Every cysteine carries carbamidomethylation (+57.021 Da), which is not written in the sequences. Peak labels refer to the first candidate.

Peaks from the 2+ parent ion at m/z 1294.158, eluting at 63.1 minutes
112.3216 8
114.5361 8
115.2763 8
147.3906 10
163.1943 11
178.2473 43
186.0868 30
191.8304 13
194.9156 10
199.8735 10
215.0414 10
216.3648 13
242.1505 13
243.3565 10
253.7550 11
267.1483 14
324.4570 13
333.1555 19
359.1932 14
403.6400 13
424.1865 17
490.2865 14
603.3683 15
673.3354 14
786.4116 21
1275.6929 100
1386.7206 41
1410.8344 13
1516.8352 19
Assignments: 490.2865 (y4); 603.3683 (y5); 1275.6929 (y11); 1516.8352 (y13); 186.0868 (b2); 333.1555 (b3); 359.1932 (y3-H2O); 1386.7206 (y12-NH3); 242.1505 (internal IQ); 424.1865 (internal FFE)
Putative IDs:
#1 GQFFELDSFIQPYNGLQILETK - very likely
Modified residues: none
Molecular formula: C121H179N27O36
Theoretical neutral mass: 2586.3006 Da
Intensity explained: 53%
Bonds covered: 6 of 21
Neutral mass: 2586.301 Da
Order not fixed by the main ion series: G1-Q2, F4-F9, I10-Q11, P12-Q17, L19-K22

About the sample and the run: The biological source of the sample is Prevotella intermedia ATCC 25611 = DSM 20706. Recorded for this sample: strain: ATCC 25611. Cleaved with trypsin. Instrument for these spectra: Orbitrap Fusion Lumos.